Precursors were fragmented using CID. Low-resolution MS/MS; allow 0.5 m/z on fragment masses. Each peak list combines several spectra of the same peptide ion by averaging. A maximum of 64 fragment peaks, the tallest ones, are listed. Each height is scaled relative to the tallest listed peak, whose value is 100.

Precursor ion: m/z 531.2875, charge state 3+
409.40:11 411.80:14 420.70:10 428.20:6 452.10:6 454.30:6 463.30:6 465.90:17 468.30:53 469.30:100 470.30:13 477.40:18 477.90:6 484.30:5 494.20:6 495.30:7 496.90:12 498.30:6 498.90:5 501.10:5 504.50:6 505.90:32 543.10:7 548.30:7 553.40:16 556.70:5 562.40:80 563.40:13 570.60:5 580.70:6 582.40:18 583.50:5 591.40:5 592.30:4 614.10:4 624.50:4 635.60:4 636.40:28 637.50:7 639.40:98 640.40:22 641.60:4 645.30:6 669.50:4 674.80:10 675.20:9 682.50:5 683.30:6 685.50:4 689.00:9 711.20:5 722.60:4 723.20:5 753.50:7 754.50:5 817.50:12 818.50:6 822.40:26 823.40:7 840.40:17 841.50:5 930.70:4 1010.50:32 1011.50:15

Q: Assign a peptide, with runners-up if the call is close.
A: HPELFESLGIPQPK (prob. 99%)

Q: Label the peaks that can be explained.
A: 420.70 b7^2 or y8^2, 468.30 b8-H2O^2, 469.30 y4, 470.30 y4+i, 477.40 b8^2 or b4, 496.90 b9-H2O^2, 505.90 b9^2, 553.40 b10-H2O^2, 562.40 b10^2, 582.40 y5, 583.50 y5+i, 639.40 y6, 640.40 y6+i, 674.80 b12^2, 753.50 b6, 840.40 b7, 841.50 b7+i, 1010.50 b9, 1011.50 b9+i

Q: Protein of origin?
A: 26S proteasome regulatory subunit 8 homolog (let1, P41836), residues 167 to 180.

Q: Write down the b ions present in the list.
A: b6, b7, b9, b10 and b12.

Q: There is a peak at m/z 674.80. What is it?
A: m/z 674.80 = b12^2; the first 12 residues (HPELFESLGIPQ), charge 2+.

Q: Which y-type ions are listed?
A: y4, y5 and y6.